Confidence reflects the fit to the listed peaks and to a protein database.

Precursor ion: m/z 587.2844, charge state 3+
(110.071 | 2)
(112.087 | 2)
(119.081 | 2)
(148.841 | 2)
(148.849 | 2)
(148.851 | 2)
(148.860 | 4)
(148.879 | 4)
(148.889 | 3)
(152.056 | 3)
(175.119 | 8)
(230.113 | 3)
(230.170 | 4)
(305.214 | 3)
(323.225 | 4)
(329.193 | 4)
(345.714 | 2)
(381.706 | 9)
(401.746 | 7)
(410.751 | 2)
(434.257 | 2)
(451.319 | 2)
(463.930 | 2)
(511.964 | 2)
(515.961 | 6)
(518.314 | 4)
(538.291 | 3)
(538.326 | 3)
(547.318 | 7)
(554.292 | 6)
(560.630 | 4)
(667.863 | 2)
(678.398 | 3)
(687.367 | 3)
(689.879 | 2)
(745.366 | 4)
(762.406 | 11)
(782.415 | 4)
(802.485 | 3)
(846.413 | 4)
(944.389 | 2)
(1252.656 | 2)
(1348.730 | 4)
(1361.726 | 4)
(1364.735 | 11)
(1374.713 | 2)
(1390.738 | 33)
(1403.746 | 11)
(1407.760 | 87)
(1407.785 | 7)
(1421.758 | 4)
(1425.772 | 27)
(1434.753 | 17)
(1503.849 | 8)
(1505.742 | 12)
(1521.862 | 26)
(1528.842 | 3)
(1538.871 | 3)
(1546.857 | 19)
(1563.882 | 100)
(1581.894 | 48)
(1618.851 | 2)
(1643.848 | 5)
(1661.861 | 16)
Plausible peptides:
* [TMTpro]-ERGDS[Phospho]K[TMTpro]GS[Phospho]R, probability 90%
Molecular formula: C53[13C]14H118N18[15N]4O28P2
Cleavages seen: 3 of 8
Protein match: Bcl-2-associated transcription factor 1 (Bclaf1, Q8K019)
Protein positions: 705-713
Organism: Mus musculus
Measured neutral mass: 1758.831 Da
Peak annotations:
(110.071 | 2) = none
(112.087 | 2) = immonium R-NH3
(119.081 | 2) = none
(148.841 | 2) = none
(148.849 | 2) = none
(148.851 | 2) = none
(148.860 | 4) = none
(148.879 | 4) = none
(148.889 | 3) = none
(152.056 | 3) = none
(175.119 | 8) = y1
(230.113 | 3) = none
(230.170 | 4) = none
(305.214 | 3) = cleaved tag
(323.225 | 4) = none
(329.193 | 4) = none
(345.714 | 2) = none
(381.706 | 9) = b4++
(401.746 | 7) = none
(410.751 | 2) = none
(434.257 | 2) = b1
(451.319 | 2) = none
(463.930 | 2) = none
(511.964 | 2) = none
(515.961 | 6) = none
(518.314 | 4) = none
(538.291 | 3) = none
(538.326 | 3) = none
(547.318 | 7) = none
(554.292 | 6) = none
(560.630 | 4) = none
(667.863 | 2) = none
(678.398 | 3) = none
(687.367 | 3) = none
(689.879 | 2) = none
(745.366 | 4) = none
(762.406 | 11) = b4
(782.415 | 4) = none
(802.485 | 3) = none
(846.413 | 4) = none
(944.389 | 2) = none
(1252.656 | 2) = none
(1348.730 | 4) = none
(1361.726 | 4) = none
(1364.735 | 11) = none
(1374.713 | 2) = none
(1390.738 | 33) = none
(1403.746 | 11) = none
(1407.760 | 87) = none
(1407.785 | 7) = none
(1421.758 | 4) = none
(1425.772 | 27) = none
(1434.753 | 17) = none
(1503.849 | 8) = none
(1505.742 | 12) = none
(1521.862 | 26) = none
(1528.842 | 3) = none
(1538.871 | 3) = none
(1546.857 | 19) = none
(1563.882 | 100) = none
(1581.894 | 48) = none
(1618.851 | 2) = none
(1643.848 | 5) = none
(1661.861 | 16) = none

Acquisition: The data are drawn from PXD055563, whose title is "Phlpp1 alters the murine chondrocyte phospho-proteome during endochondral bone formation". Sample organism: Mus musculus. Sample details: material: chondrocytes; extract: phosphopeptide enriched (Fe-NTA); fraction: 11. Cleavage enzyme: trypsin. Instrument | Orbitrap Fusion Lumos.